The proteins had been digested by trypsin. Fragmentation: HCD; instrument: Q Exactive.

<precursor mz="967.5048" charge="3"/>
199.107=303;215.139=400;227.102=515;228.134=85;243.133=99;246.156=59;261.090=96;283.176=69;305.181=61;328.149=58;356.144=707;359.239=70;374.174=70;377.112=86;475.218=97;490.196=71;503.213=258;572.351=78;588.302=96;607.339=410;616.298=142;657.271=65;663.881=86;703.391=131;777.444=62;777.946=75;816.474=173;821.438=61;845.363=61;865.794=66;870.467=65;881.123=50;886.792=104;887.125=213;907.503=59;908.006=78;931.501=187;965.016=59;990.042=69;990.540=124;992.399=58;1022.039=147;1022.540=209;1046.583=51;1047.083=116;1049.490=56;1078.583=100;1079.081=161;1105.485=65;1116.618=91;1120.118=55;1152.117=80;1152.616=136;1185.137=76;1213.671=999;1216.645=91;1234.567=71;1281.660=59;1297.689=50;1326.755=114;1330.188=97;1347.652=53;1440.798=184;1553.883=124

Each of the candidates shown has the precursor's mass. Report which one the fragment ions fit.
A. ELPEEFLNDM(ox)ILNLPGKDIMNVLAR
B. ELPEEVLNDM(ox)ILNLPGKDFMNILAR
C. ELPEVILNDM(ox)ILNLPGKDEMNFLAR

Answer: A (ELPEEFLNDM(ox)ILNLPGKDIMNVLAR). Matches (b and y ions) = 21 for A, 6 for B and 4 for C.

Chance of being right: 0.99
Assigned peaks:
199.107,PE-CO internal
215.139,a2
227.102,PE internal
228.134,LN internal
243.133,b2
246.156,y2
283.176,PGK internal
356.144,PEE internal
359.239,y3
377.112,NDM(ox) internal
490.196,LNDM(ox) internal
503.213,PEEF internal
572.351,y5
607.339,y11²⁺
616.298,PEEFL internal
663.881,y12²⁺
703.391,y6
777.444,y14²⁺
777.946,y14²⁺ 13C
816.474,y7
886.792,y23³⁺
887.125,y23³⁺ 13C
907.503,y16²⁺
908.006,y16²⁺ 13C
931.501,y8
965.016,y17²⁺
990.042,y18-CH4SO²⁺
990.540,y18-CH4SO²⁺ 13C
1022.039,y18²⁺
1022.540,y18²⁺ 13C
1046.583,y19-CH4SO²⁺
1047.083,y19-CH4SO²⁺ 13C
1078.583,y19²⁺
1079.081,y19²⁺ 13C
1116.618,y10
1120.118,y20-CH4SO²⁺
1152.117,y20²⁺
1152.616,y20²⁺ 13C
1213.671,y11
1216.645,y21²⁺
1326.755,y12
1440.798,y13
1553.883,y14